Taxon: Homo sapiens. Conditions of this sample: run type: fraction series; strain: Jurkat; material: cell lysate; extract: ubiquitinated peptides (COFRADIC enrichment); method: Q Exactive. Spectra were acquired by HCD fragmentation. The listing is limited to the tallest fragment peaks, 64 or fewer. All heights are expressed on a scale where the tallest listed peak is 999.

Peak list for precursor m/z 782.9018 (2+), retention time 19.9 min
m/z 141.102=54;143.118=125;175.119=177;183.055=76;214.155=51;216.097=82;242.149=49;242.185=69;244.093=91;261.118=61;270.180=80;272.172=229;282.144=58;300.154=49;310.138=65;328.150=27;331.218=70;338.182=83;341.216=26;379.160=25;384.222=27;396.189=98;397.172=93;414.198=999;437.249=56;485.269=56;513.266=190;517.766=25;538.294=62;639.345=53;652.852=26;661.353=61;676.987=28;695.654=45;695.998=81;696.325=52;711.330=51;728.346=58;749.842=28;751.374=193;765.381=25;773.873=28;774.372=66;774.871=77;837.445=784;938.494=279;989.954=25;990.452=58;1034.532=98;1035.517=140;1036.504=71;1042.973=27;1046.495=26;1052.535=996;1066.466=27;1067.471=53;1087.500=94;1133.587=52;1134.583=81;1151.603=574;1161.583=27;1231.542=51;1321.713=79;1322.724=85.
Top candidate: NEK(ac)VNTPTTTVYR - 0.65; or (ac)-NEKVNTPTTTVYR - 0.30
Protein match: Threonine--tRNA ligase 1, cytoplasmic (TARS1, P26639); Position in protein: 241-253; Organism: Homo sapiens; Observed mass: 1563.789 Da
Assigned peaks (first sequence):
y1 175.119
y2 338.182
y3 437.249
y4 538.294
y5 639.345
y7 837.445
y8 938.494
y9 1052.535
y10 1151.603
y11 1321.713
y11++ 661.353
b2 244.093
b3 414.198
b4 513.266
y9-H2O 1034.532
y9-NH3 1035.517
y9-H2O++ 517.766
y10-H2O 1133.587
y10-NH3 1134.583
b3-H2O 396.189
b3-NH3 397.172
b6-NH3 711.330
a2 216.097
a4 485.269
K(ac)V-CO internal 242.185
K(ac)V internal 270.180
EK(ac)-H2O internal 282.144
EK(ac) internal 300.154
K(ac)VN internal 384.222
immonium K(ac) 143.118
y11 iso1 1322.724